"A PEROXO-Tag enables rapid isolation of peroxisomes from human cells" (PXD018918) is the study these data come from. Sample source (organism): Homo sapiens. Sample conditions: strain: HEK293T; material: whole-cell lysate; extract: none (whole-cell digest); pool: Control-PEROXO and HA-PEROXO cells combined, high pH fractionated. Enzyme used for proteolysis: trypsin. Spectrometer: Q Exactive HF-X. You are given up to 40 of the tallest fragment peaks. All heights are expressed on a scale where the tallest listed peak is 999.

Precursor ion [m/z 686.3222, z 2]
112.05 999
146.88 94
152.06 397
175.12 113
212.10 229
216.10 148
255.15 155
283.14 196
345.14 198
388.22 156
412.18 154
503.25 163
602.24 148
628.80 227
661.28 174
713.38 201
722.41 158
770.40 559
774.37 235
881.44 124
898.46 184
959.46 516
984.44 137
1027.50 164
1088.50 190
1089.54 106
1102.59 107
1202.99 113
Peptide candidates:
1) SGAEEQGPIDGPSK	very strong, 99%
PTMs: none
Calculated mass: 1370.6314 Da
Share of listed intensity explained: 40%
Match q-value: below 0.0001
Protein: Trans-Golgi network integral membrane protein 2 (TGOLN2, O43493)
Precursor neutral mass: 1370.630 Da
Annotated peaks: 388.22 [y4] | 503.25 [y5] | 713.38 [y7] | 770.40 [y8] | 898.46 [y9] | 1027.50 [y10] | 216.10 [b3] | 345.14 [b4] | 602.24 [b6] | 984.44 [b10] | 881.44 [y9-17] | 283.14 [QGP internal] | 412.18 [EQGP internal]